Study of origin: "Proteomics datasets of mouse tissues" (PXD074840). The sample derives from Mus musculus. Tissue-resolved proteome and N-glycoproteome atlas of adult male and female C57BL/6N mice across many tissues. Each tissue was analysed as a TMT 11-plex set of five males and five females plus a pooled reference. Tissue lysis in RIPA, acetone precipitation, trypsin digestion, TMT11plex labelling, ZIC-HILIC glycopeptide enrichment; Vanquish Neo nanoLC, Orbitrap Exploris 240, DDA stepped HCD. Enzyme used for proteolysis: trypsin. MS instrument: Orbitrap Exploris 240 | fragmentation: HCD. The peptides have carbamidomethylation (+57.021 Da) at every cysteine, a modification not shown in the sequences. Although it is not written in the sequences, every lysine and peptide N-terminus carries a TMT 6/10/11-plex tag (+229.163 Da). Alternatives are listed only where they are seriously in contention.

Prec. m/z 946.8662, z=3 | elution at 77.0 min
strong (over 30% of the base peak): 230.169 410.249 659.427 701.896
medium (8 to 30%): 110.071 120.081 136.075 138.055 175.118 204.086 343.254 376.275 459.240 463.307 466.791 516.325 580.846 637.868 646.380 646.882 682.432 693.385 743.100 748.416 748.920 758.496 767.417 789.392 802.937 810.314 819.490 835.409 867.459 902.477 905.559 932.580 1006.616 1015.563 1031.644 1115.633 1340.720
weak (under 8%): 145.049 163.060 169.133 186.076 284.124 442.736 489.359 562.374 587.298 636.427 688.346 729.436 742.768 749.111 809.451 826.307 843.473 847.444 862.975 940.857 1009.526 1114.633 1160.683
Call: LPLEHLVENQMAEVTFVPVSK (99%)
Modified residues: only the fixed ones
Molecular formula: C124[13C]8H214N28[15N]2O36S
Error: +0.0 ppm
Matched intensity: 61%
Backbone bonds with an ion: 18 of 20
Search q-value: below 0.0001
From protein: Selenocysteine lyase (Scly, Q9JLI6)
Position in protein: 138-158
Precursor neutral mass: 2837.577 Da
Ion assignments: 110.071 (immonium H), 120.081 (immonium F), 230.169 (whole tag), 343.254 (b1), 376.275 (y1), 410.249 (b5++), 463.307 (y2), 466.791 (b6++), 516.325 (b7++), 562.374 (y3), 580.846 (b8++), 637.868 (b9++), 659.427 (y4), 682.432 (b4), 693.385 (b10-NH3++), 701.896 (b10++), 758.496 (y5), 767.417 (b11++), 802.937 (b12++), 819.490 (b5), 867.459 (b13++), 905.559 (y6), 932.580 (b6), 940.857 (parent-H2O+++), 1006.616 (y7), 1031.644 (b7), 1160.683 (b8)